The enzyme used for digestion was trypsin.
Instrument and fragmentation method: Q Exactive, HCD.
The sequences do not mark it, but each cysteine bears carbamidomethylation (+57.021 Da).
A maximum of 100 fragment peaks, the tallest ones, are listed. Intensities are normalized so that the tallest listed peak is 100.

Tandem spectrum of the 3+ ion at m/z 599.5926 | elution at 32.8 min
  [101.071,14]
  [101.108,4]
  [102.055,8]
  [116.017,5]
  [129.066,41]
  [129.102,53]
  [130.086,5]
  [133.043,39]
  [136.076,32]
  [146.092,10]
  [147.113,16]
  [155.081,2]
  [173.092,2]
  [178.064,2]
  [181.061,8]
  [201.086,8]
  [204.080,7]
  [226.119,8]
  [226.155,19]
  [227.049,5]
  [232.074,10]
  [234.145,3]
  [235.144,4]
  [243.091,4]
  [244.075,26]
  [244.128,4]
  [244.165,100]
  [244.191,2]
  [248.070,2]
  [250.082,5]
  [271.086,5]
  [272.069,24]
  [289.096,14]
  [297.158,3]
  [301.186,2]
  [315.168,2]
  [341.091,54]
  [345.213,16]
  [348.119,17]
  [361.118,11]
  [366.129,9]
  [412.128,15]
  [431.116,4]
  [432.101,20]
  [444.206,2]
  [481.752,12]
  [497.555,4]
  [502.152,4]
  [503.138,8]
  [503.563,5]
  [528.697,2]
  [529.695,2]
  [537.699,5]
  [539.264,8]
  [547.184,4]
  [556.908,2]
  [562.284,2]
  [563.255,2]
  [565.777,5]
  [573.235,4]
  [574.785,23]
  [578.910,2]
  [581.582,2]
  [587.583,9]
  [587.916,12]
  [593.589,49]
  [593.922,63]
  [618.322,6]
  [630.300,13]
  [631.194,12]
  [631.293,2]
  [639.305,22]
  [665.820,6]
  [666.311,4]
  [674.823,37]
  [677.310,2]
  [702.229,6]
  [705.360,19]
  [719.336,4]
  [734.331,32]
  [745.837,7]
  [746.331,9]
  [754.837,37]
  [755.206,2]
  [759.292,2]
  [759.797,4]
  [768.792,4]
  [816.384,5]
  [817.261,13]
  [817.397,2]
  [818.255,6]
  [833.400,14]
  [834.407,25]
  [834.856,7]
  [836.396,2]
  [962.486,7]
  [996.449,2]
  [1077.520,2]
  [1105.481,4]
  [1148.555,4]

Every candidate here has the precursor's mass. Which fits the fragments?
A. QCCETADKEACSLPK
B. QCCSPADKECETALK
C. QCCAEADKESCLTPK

Candidate C.

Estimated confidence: secure, 99%
Assigned peaks: 101.07 a1+, 101.11 Imm-K, 102.06 Imm-E, 129.10 y1-H2O+, 130.09 y1-NH3+, 133.04 Imm-C(cam), 147.11 y1+, 173.09 internal AE-CO, 201.09 internal AE, 204.08 internal CA-CO, 226.16 y2-H2O+, 232.07 internal CA, 244.13 internal DK, 244.17 y2+, 248.07 internal SC, 271.09 b2-H2O+, 272.07 b2-NH3+, 289.10 b2+, 315.17 internal ADK, 345.21 y3+, 361.12 internal CAE, 431.12 b3-H2O+, 432.10 b3-NH3+, 444.21 internal EADK, 481.75 y8++, 502.15 b4-H2O+, 503.14 b4-NH3+, 503.56 y13+++, 537.70 b9-H2O++, 539.26 y9++, 556.91 y14+++, 565.78 y10-H2O++, 574.79 y10++, 593.59 parent-H2O+++, 593.92 parent-NH3+++, 618.32 y5+, 630.30 y11-H2O++, 631.19 b5-H2O+, 639.31 y11++, 665.82 y12-H2O++, 666.31 y12-NH3++, 674.82 y12++, 702.23 b6-H2O+, 705.36 y6+, 745.84 y13-H2O++, 746.33 y13-NH3++, 754.84 y13++, 768.79 b13-NH3++, 816.38 y7-H2O+, 817.26 b7-H2O+, 834.41 y7+, 834.86 y14++, 1077.52 y9+, 1148.56 y10+